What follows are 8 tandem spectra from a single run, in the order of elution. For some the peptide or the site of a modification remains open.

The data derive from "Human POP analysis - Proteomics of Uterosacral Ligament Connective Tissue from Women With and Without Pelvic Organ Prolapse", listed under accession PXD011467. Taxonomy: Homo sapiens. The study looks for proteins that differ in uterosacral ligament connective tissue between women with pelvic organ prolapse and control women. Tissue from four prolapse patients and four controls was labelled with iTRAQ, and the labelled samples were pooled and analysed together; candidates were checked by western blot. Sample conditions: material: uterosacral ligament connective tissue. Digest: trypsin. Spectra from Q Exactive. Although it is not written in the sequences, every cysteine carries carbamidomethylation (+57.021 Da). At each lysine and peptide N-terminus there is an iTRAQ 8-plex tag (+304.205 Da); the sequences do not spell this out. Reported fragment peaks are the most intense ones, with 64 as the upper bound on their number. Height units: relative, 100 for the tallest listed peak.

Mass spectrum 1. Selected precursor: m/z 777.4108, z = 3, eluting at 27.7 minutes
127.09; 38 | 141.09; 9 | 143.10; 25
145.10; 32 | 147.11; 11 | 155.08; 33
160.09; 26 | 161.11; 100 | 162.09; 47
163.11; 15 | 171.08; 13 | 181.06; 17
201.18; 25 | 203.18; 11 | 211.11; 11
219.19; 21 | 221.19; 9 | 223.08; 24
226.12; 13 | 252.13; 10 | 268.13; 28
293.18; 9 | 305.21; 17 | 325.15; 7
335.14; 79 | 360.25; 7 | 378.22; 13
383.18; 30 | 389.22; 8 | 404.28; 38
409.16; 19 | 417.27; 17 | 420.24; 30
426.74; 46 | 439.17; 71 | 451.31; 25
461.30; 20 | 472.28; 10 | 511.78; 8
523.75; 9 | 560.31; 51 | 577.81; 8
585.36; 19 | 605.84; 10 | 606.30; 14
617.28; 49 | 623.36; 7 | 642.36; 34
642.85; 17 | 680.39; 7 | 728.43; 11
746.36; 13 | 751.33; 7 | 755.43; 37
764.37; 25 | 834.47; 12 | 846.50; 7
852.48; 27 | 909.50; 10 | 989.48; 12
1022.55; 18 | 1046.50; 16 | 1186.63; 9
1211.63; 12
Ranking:
#1 N(deam)GETGPQGPPGPTGPGGDK via the M+1 peak: 0.55
#2 other: 0.45
Annotated peaks: y1 451.31; y3 623.36; y4 680.39; y5++ 389.22; y6 834.47; y10 1186.63; y11++ 642.36; b1 420.24; b3 606.30; b5 764.37; b7 989.48; b8 1046.50; b5-H2O 746.36; cleaved tag 305.21

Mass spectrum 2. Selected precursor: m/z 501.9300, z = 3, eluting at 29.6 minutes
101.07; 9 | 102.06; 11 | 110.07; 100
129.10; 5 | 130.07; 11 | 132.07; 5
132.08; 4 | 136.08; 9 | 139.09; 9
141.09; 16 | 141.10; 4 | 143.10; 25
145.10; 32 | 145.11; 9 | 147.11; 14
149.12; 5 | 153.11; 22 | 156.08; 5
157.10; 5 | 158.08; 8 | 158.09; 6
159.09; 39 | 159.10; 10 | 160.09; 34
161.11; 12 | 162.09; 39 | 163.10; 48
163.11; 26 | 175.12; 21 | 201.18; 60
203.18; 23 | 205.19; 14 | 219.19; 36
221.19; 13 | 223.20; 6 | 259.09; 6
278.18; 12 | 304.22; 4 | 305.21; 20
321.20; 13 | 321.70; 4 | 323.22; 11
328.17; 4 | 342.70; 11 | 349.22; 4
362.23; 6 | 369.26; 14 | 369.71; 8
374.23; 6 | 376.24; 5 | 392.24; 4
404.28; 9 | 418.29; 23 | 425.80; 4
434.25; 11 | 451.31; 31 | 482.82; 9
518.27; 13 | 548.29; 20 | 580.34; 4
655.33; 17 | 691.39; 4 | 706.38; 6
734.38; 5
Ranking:
#1 ENWLHSQQR via the M+2 peak: 0.65
#2 other: 0.35
Annotated peaks: y1 175.12; y4 518.27; y5 655.33; y5++ 328.17; b1 434.25; b2 548.29; b3 734.38; y1-NH3 158.09; a3 706.38; immonium Q 101.07; immonium E 102.06; immonium H 110.07; immonium W 159.09

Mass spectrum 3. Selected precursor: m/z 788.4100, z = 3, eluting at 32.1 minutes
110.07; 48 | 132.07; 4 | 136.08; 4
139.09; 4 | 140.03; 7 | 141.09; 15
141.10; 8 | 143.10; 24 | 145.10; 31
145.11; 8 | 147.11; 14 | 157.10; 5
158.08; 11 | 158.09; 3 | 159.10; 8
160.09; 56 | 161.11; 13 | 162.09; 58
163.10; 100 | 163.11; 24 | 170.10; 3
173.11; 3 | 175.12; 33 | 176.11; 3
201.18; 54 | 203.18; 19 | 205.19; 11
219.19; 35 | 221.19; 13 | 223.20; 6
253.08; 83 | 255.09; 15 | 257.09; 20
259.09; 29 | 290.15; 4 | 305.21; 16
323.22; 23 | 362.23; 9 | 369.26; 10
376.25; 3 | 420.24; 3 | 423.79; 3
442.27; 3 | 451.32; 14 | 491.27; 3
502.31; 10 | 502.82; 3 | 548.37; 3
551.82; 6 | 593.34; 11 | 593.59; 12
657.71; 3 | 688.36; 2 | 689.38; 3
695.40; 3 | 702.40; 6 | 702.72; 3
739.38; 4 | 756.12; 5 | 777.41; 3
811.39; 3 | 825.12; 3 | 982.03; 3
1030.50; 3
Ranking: no peptide assigned

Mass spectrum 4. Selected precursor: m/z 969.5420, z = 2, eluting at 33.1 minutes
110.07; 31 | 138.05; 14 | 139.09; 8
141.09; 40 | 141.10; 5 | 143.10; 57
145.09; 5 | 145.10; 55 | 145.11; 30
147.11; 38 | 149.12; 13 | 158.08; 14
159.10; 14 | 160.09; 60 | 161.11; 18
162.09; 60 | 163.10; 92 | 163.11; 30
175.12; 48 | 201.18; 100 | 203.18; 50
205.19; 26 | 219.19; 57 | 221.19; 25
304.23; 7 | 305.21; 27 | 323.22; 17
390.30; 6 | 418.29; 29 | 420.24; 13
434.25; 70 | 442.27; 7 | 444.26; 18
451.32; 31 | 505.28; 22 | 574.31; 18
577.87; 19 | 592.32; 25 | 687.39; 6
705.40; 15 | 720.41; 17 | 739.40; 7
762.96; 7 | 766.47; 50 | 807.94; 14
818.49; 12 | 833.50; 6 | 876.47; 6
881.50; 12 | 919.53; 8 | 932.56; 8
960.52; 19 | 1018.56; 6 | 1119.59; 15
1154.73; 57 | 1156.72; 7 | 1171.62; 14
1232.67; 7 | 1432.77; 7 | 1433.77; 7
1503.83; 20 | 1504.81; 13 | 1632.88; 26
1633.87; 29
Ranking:
#1 LSSQLVEHCQK via the M+1 peak: 0.85
#2 other: 0.15
Formula: C69[13C]14H141N23[15N]2O25S
Calculated monoisotopic mass: 1936.0662 Da
Matched intensity: 12%
Bonds covered: 7 of 10
Annotated peaks: y1 451.32; y3 739.40; y4 876.47; b1 418.29; b4 720.41; b5 833.50; b6 932.56; a1 390.30; prec-NH3++ 960.52; immonium H 110.07; cleaved tag 305.21

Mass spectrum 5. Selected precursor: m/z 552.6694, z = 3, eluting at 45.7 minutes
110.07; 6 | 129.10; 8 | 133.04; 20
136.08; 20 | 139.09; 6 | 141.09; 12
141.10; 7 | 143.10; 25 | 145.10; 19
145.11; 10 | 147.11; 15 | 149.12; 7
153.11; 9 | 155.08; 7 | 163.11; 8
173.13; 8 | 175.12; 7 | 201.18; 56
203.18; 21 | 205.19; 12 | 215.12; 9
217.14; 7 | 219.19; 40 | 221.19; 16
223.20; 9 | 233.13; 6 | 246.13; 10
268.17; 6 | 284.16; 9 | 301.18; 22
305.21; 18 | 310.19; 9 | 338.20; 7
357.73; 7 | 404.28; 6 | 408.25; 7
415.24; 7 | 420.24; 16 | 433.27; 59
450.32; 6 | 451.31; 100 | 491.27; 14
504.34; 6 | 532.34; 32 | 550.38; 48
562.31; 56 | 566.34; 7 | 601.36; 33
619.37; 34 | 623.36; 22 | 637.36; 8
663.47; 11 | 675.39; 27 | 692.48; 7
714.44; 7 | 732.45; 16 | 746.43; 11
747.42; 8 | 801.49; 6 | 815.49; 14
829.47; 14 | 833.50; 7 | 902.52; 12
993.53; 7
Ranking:
#1 QVSLTCLVK: 0.99
Formula: C59[13C]14H130N18[15N]2O20S
Calculated monoisotopic mass: 1654.9901 Da
Matched intensity: 39%
Bonds covered: 8 of 8
Annotated peaks: y1 451.31; y2 550.38; y3 663.47; b1 433.27; b2 532.34; b3 619.37; b4 732.45; b5 833.50; b6 993.53; b3-H2O 601.36; b4-H2O 714.44; b5-H2O 815.49; a2 504.34; immonium C(cam) 133.04; cleaved tag 305.21

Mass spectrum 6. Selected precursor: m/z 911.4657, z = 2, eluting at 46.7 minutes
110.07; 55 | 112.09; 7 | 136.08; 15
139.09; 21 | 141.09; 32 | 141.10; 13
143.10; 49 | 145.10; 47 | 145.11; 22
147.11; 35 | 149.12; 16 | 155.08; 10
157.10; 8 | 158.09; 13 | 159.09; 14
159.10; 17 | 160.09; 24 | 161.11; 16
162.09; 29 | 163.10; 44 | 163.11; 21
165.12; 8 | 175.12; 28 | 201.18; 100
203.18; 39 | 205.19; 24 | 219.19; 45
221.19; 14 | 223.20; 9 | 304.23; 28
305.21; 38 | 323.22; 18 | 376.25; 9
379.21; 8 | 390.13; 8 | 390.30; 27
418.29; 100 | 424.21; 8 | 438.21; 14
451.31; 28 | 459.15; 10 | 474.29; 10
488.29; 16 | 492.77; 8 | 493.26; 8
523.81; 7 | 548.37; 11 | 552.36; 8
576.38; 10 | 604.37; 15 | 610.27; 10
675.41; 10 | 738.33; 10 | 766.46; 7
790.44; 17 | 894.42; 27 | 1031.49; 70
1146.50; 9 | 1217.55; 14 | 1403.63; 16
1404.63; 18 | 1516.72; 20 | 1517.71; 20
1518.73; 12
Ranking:
#1 LWADHGVQACFGR via the M+1 peak: 0.99
Formula: C74[13C]7H121N24[15N]O21S
Calculated monoisotopic mass: 1819.9095 Da
Matched intensity: 34%
Bonds covered: 10 of 12
Annotated peaks: y1 175.12; y3 379.21; y5 610.27; y6 738.33; y8 894.42; y9 1031.49; y10 1146.50; y11 1217.55; y12 1403.63; b1 418.29; b2 604.37; b3 675.41; b4 790.44; b6++ 492.77; y1-NH3 158.09; a1 390.30; a2 576.38; immonium H 110.07; immonium R-NH3 112.09; immonium W 159.09; y12 isotope 1404.63

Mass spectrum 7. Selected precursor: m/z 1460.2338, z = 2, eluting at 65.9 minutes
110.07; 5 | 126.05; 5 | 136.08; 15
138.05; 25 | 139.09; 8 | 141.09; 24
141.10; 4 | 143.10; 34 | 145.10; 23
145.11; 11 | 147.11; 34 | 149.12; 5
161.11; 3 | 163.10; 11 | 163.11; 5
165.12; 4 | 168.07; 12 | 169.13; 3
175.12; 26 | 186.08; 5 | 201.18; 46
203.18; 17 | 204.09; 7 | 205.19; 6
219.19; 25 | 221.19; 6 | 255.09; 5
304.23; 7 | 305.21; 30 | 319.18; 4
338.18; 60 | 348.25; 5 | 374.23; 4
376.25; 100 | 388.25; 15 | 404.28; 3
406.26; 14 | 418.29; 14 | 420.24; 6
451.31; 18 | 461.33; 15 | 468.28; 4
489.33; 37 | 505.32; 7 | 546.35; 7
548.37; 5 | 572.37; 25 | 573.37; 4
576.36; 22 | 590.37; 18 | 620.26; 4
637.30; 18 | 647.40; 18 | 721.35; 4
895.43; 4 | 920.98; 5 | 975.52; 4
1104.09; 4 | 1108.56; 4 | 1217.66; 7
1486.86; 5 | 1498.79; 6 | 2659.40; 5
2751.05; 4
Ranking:
#1 ALTPQCGSGEDLYILTGTVPSDYR via the M+2 peak: 0.90
Formula: C120[13C]7H201N32[15N]O43S
Calculated monoisotopic mass: 2916.4482 Da
Matched intensity: 37%
Bonds covered: 8 of 23
Annotated peaks: y1 175.12; y2 338.18; y5 637.30; y10 1108.56; b1 376.25; b2 489.33; b3 590.37; b6 975.52; y5-NH3 620.26; b3-H2O 572.37; a1 348.25; a2 461.33; immonium Y 136.08

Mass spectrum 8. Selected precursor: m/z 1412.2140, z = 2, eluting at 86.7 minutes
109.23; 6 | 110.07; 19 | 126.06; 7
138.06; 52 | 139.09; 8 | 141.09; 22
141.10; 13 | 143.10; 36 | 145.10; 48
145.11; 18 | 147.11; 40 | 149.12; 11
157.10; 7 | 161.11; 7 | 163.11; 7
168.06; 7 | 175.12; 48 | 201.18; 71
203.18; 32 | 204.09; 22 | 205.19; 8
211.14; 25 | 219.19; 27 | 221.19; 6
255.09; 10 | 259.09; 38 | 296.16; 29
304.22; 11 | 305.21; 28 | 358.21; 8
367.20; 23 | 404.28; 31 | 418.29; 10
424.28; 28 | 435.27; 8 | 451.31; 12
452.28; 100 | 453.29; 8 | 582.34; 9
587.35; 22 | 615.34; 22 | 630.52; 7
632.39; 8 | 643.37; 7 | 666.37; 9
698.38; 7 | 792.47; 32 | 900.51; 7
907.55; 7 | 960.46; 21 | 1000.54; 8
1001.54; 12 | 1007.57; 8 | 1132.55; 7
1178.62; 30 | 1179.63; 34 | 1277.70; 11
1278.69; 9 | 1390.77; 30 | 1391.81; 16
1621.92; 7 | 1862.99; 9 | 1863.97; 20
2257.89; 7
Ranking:
#1 FYTEDGNWDLVGNNTPIFFIR via the M+1 peak: 0.98
Formula: C125[13C]7H188N31[15N]O37
Calculated monoisotopic mass: 2821.4018 Da
Matched intensity: 38%
Bonds covered: 11 of 20
Annotated peaks: y1 175.12; y3 435.27; y4 582.34; y6 792.47; y8 1007.57; y10 1178.62; y11 1277.70; y12 1390.77; y16 1862.99; b1 452.28; b2 615.34; b5 960.46; b3-H2O 698.38; a1 424.28; a2 587.35; int(PIF) 358.21; cleaved tag 305.21; y10 isotope 1179.63; y16 isotope 1863.97